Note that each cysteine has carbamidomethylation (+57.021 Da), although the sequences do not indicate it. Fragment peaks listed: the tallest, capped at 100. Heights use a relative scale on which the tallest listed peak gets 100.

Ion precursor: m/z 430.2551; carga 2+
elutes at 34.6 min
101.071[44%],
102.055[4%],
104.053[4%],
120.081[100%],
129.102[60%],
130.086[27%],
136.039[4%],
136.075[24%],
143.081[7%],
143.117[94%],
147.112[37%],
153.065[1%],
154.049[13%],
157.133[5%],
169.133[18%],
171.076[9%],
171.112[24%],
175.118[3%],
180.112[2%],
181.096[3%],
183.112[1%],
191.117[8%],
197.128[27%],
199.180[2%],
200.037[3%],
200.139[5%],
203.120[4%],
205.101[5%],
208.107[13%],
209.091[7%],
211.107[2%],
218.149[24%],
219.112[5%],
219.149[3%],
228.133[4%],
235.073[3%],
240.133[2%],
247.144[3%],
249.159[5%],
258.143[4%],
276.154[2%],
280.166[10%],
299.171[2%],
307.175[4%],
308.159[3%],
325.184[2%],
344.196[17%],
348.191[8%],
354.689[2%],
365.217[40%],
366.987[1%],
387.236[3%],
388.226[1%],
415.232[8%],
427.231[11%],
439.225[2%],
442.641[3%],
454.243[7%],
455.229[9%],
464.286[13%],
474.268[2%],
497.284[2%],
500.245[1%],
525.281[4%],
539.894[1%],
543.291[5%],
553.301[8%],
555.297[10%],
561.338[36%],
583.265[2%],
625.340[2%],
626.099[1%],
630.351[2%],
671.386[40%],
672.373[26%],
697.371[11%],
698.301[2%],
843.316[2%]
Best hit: AVQPVFAK [99%]
Monoisotopic mass: 858.4963 Da
Mass error: -0.8 ppm
Share of listed intensity explained: 69%
Protein: Flavodoxin (HMPREF9195_00100, A0AA87TG06)
Labelled peaks: immonium F = 120.081 | a2 = 143.117 | y1-H2O = 129.102 | immonium Q = 101.071 | y3 = 365.217 | y1 = 147.112 | y5 = 561.338 | y1-NH3 = 130.086 | int PV = 197.128 | y6-NH3 = 672.373 | b2 = 171.112 | y2 = 218.149 | int PV-CO = 169.133 | int PVF = 344.196 | y4 = 464.286 | int FA-CO = 191.117 | int PVFA = 415.232 | y3-NH3 = 348.191 | int FA = 219.112 | y2-H2O = 200.139 | int VQ = 228.133 | int VF-CO = 219.149 | int VF = 247.144 | int VQP = 325.184 | b3 = 299.171

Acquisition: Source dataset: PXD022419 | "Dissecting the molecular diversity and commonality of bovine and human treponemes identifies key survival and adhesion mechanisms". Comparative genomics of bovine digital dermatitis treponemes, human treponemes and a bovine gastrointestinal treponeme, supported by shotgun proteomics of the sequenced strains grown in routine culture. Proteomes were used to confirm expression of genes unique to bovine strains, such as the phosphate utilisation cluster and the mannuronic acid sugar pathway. Experimental condition: material: cell pellet. The digestion used trypsin. Instrument = Q Exactive.